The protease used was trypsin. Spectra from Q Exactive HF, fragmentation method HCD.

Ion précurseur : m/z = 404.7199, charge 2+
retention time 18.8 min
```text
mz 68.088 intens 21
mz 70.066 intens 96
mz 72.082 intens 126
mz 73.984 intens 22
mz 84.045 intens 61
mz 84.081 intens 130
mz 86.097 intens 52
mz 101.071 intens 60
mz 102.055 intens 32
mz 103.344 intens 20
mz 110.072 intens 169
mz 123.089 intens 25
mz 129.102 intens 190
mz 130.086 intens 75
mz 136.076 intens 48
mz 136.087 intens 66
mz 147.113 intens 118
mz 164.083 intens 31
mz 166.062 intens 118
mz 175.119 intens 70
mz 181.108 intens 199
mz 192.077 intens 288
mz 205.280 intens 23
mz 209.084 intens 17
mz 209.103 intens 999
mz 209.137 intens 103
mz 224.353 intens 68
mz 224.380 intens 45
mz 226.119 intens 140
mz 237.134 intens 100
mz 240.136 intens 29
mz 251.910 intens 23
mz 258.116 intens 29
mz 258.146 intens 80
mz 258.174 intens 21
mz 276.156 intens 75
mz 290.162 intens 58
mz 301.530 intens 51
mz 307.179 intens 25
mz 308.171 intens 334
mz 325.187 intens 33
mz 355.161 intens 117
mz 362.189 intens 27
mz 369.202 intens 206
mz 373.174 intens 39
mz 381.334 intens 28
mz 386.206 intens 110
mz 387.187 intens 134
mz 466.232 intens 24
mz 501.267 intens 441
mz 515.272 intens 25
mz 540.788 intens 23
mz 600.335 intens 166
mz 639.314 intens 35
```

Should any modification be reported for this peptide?
No, none.

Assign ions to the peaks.
y1 = 147.113, y2 = 276.156, y4 = 501.267, y5 = 600.335, y6++ = 369.202, b2 = 209.103, b3 = 308.171, y1-H2O = 129.102, y1-NH3 = 130.086, y2-H2O = 258.146, y3-H2O = 386.206, y3-NH3 = 387.187, b3-H2O = 290.162, b5-H2O = 515.272, a2 = 181.108, int. PQ = 226.119, int. HV = 237.134, int. VPQ = 325.187, int. PQE = 355.161, imm P = 70.066, imm V = 72.082, imm E-H2O = 84.045, imm K-NH3 = 84.081, imm Q = 101.071, imm E = 102.055, imm H = 110.072

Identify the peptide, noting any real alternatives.
AHVPQEK (0.99)

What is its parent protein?
Transcriptional regulator BldD (bldD, A0ABY6I274), residues 93 to 99.

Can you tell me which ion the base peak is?
m/z: 209.103 | Ion: b2 | Description: the first 2 residues (AH), charge 1+

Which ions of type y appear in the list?
y1, y2, y4, y5 and y6.

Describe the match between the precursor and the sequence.
The error is +1.7 ppm relative to the theoretical m/z of 404.7192.